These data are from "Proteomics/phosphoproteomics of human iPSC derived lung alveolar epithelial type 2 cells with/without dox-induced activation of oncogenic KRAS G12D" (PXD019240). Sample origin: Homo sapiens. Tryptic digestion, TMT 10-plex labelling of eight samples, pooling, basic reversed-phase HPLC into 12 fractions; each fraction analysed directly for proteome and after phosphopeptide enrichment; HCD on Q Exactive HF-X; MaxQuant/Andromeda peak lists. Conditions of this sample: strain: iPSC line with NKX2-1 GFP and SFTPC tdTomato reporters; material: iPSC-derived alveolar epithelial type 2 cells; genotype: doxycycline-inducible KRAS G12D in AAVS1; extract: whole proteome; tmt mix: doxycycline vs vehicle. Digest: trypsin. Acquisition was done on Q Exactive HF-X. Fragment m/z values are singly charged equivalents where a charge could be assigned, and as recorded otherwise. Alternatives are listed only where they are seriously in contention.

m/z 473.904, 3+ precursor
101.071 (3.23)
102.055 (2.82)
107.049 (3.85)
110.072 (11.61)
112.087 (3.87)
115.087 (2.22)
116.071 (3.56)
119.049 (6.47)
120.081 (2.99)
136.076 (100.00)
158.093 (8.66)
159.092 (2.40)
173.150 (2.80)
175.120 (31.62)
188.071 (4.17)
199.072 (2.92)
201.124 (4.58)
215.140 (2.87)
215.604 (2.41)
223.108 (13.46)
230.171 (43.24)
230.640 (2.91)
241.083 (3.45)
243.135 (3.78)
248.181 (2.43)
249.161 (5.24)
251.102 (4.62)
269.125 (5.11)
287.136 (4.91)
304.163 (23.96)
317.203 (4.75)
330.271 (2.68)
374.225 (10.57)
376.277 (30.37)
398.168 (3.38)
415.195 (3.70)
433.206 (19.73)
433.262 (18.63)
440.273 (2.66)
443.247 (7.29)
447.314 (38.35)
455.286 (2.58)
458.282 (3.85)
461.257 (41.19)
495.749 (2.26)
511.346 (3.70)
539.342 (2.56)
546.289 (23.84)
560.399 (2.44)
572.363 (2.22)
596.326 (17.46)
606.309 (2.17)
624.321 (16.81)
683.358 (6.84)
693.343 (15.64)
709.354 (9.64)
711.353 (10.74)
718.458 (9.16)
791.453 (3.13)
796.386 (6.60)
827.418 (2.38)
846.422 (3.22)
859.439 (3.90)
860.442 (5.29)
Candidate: (tmt)-SGSYSYLEER
Conf.: 0.99
Molecular formula: C59[13C]4H95N14[15N]O22
Taxon: Homo sapiens
Precursor neutral mass: 1418.690 Da
Order not shown by the fragments: none
Assigned peaks: {"175.120": "y1+", "304.163": "y2+", "433.206": "y3+", "546.289": "y4+", "709.354": "y5+", "796.386": "y6+", "317.203": "b1+", "374.225": "b2+", "461.257": "b3+", "624.321": "b4+", "711.353": "b5+", "158.093": "y1-NH3+", "287.136": "y2-NH3+", "415.195": "y3-H2O+", "443.247": "b3-H2O+", "606.309": "b4-H2O+", "693.343": "b5-H2O+", "433.262": "a3+", "596.326": "a4+", "683.358": "a5+", "215.140": "LE-CO internal", "223.108": "SY-CO internal", "243.135": "LE internal", "251.102": "SY internal", "102.055": "imm E", "112.087": "imm R-NH3", "136.076": "imm Y", "230.171": "tag ion"}